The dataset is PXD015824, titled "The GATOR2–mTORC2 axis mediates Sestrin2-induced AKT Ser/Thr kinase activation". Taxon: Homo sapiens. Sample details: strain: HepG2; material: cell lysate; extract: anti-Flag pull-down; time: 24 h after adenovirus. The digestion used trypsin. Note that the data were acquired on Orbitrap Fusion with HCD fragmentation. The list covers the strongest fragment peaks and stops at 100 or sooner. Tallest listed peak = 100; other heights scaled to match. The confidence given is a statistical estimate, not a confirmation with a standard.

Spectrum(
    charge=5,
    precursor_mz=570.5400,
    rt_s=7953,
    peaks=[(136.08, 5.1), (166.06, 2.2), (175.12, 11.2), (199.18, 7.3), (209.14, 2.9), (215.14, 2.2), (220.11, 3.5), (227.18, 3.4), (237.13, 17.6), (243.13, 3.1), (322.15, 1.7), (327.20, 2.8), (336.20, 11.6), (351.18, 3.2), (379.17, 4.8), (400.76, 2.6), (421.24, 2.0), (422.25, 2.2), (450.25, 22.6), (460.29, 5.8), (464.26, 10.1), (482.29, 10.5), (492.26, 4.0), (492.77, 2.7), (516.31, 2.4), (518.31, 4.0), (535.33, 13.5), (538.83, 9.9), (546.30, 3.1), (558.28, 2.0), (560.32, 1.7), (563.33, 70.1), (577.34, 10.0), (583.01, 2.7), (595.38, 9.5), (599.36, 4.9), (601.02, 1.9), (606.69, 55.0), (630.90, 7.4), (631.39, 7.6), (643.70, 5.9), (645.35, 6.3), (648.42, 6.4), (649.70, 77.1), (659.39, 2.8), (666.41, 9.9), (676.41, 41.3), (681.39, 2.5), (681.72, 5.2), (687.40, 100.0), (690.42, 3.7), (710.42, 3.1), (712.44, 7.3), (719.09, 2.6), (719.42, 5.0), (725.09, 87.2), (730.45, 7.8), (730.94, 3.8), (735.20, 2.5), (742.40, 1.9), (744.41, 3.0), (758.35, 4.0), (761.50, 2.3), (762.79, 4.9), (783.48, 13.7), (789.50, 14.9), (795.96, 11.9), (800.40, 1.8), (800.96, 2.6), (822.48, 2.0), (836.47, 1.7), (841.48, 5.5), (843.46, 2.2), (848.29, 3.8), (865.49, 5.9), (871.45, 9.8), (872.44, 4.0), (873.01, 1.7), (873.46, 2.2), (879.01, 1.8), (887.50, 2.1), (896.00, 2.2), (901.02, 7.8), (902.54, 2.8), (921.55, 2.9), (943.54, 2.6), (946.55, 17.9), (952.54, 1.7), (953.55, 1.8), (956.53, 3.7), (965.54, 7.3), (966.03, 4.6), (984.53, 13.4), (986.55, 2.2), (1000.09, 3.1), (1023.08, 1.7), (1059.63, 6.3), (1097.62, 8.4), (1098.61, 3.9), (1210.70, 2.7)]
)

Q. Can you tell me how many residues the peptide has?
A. 25 amino acid residues.

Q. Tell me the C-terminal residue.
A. Arginine, symbol R.

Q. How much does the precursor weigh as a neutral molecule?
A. 2847.664 Da, the result of (m/z minus 1.00728) times 5.

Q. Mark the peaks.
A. {"175.12": "y1 +R", "460.29": "y4 +AIT", "400.76": "y7^2+ +ALR", "482.29": "y8^2+ +Y", "538.83": "y9^2+ +L", "595.38": "y10^2+ +L", "630.90": "y11^2+ +A", "666.41": "y12^2+ +A", "730.45": "y13^2+ +Q", "795.96": "y14^2+ +M", "583.01": "y15^3+ +R", "606.69": "y16^3+ +A", "649.70": "y17^3+ +E", "687.40": "y18^3+ +L", "725.09": "y19^3+ +L", "762.79": "y20^3+ +L", "237.13": "b2 +VH", "336.20": "b3 +V", "450.25": "b4 +N", "563.33": "b5 +L", "676.41": "b6 +L", "789.50": "b7 +L", "516.31": "b9^2+ +LE", "599.36": "y5-NH3", "712.44": "y6-NH3", "783.48": "y7-NH3", "946.55": "y8-NH3", "1059.63": "y9-NH3", "865.49": "y15-NH3^2+", "901.02": "y16-NH3^2+", "965.54": "y17-NH3^2+", "546.30": "b5-NH3", "659.39": "b6-NH3", "209.14": "a2", "535.33": "a5", "648.42": "a6", "761.50": "a7", "199.18": "internal LL-CO", "215.14": "internal IT", "227.18": "internal LL", "243.13": "internal LE", "327.20": "internal VNL", "351.18": "internal HVN", "464.26": "internal HVNL", "136.08": "Y immonium", "631.39": "y11^2+ M+1"}

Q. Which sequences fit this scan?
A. VHVNLLLLEARMQAALLYALRAITR
Assignment confidence: near certain, 99%

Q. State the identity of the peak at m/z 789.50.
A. The peak at m/z 789.50 comes from b7, that is, the first 7 residues (VHVNLLL), charge 1+.

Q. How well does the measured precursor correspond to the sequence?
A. Computed m/z 570.5399, giving +0.1 ppm error.